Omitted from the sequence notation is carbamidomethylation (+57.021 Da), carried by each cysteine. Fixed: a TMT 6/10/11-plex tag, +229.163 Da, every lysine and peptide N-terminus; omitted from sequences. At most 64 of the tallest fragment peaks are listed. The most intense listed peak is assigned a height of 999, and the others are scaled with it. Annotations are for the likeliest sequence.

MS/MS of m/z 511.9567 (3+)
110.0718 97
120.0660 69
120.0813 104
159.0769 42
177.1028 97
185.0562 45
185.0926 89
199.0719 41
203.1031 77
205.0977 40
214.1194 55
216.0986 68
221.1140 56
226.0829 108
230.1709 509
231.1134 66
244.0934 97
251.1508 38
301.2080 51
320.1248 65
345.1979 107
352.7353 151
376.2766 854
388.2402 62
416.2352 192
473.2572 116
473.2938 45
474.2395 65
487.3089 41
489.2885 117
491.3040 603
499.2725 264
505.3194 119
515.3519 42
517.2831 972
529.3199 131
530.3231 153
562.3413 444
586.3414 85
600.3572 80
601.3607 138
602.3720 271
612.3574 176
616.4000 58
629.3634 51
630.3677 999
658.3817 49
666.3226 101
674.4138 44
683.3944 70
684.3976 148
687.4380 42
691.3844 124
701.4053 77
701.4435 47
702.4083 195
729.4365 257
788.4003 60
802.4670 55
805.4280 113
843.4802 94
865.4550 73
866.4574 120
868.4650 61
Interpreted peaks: y1 +K = 376.2766 | y2 +D = 491.3040 | y3 +A = 562.3413 | y4 +E = 691.3844 | y5 +N = 805.4280 | b1 +N(+0.98) = 345.1979 | b2 +A = 416.2352 | b3 +T = 517.2831 | b4 +L = 630.3677 | b5 +V = 729.4365 | b6 +N = 843.4802 | y2-H2O = 473.2938 | y5-NH3 = 788.4003 | b3-H2O = 499.2725 | b4-H2O = 612.3574 | a2 = 388.2402 | a3 = 489.2885 | a4 = 602.3720 | a5 = 701.4435 | int. VN = 214.1194 | int. NE-CO = 216.0986 | int. NE-H2O = 226.0829 | int. NE = 244.0934 | whole tag = 230.1709
Match: N(+0.98)ATLVNEADK - 0.99
Modified residues: deamidation on N1 | Molecular formula: C60[13C]8H114N14[15N]2O23 | Monoisotopic mass: 1532.8452 Da | From protein: Aminopeptidase N (Anpep, P97449) | Residues: 817-826 | Organism: Mus musculus

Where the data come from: This sample is of Mus musculus origin. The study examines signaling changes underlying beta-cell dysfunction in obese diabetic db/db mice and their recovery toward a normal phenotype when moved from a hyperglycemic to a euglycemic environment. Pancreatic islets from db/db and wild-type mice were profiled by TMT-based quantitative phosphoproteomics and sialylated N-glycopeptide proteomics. Recorded for this sample: strain: C57BL/6J; material: pancreatic islets.